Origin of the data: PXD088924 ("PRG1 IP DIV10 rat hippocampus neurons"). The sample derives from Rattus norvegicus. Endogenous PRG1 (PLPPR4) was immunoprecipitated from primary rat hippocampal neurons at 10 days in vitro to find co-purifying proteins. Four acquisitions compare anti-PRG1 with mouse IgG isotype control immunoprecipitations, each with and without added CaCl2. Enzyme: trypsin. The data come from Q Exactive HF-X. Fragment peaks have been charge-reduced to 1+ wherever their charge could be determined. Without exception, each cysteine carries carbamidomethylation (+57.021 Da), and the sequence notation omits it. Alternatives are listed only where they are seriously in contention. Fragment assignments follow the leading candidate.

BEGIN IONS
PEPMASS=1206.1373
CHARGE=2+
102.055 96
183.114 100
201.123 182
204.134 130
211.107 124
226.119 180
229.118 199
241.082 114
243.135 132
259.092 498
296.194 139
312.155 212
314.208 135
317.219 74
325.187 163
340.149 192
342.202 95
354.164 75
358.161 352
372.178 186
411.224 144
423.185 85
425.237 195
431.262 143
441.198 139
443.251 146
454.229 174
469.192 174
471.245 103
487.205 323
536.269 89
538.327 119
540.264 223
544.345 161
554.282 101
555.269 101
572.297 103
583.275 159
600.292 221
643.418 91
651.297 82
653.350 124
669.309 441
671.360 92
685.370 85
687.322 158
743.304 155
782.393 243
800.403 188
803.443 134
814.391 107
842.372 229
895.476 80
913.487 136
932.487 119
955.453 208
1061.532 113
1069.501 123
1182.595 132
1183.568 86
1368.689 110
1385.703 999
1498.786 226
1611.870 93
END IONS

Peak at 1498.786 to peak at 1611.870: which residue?
It works out to 113.084, which fits leucine or isoleucine (L/I) (residue mass 113.084).

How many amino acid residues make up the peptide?
Length: 21 residues.

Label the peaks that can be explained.
1385.70 → y12
259.09 → internal EE
669.31 → b6-H2O
358.16 → b3
487.21 → b4
782.39 → b7-H2O
1498.79 → y13
600.29 → b5
229.12 → b2
340.15 → b3-H2O
800.40 → b7
372.18 → internal EEI
201.12 → a2
226.12 → internal PQ
454.23 → internal PQVE
469.19 → b4-H2O
325.19 → internal PQV
544.35 → y5
583.28 → internal PQVEE
687.32 → b6
743.30 → internal PQVEEC
443.25 → internal EISL
431.26 → y4
913.49 → b8
314.21 → internal ISL
803.44 → y7
243.14 → internal EI
204.13 → y2
211.11 → b2-H2O
932.49 → y8
241.08 → internal EE-H2O
1061.53 → y9
1368.69 → y12-NH3
572.30 → y10-NH3(2+)
471.25 → internal VEEI
102.06 → a1
1611.87 → y14
643.42 → y6
895.48 → b8-H2O
354.16 → internal EEI-H2O
317.22 → y3

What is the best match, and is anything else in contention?
  EVEEISLLLPQVEECVLNLGK | near certain